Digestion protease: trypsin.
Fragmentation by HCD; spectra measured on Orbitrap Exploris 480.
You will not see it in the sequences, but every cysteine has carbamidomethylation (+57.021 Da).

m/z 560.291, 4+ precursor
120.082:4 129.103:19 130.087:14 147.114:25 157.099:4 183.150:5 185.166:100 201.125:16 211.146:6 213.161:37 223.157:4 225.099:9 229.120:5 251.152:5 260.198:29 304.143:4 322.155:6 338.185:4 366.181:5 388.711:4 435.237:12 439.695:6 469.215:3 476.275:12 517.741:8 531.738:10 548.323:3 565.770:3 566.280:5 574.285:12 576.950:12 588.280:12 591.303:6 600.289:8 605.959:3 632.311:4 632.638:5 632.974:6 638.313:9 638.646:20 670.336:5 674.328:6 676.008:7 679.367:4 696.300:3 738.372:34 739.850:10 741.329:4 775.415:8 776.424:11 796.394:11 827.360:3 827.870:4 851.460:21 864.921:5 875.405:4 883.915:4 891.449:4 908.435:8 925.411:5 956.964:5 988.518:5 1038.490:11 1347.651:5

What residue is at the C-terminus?
K, lysine.

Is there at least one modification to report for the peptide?
No, there is none to report.

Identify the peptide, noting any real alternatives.
LVLPSHLMMNNHIFDSELK
How sure: 99%
Other contenders: none

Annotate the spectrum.
  185.166 a2+
  213.161 b2+
  738.372 y6+
  260.198 y2+
  147.114 y1+
  851.460 y7+
  129.103 y1-H2O+
  130.087 y1-NH3+
  435.237 internal LPSH
  576.950 y14+++
  476.275 y4+
  796.394 y13++
  739.850 y12++
  225.099 internal SH
  638.313 y16+++
  908.435 y15++
  600.289 y10-NH3++
  676.008 y17+++
  674.328 y11++
  211.146 internal LP
  322.155 internal PSH
  591.303 y5+
  864.921 y14++
  251.152 internal HL
  956.964 y16++
  1347.651 y11+
  566.280 internal PSHLM
  988.518 y8+
  183.150 internal LP-CO
  304.143 internal PSH-H2O
  223.157 internal HL-CO
  120.082 F immonium
  338.185 internal SHL
  605.959 y15+++

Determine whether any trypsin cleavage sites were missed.
It has none.

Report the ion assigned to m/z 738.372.
The m/z 738.372 peak is y6+, meaning the last 6 residues (FDSELK), charge 1+.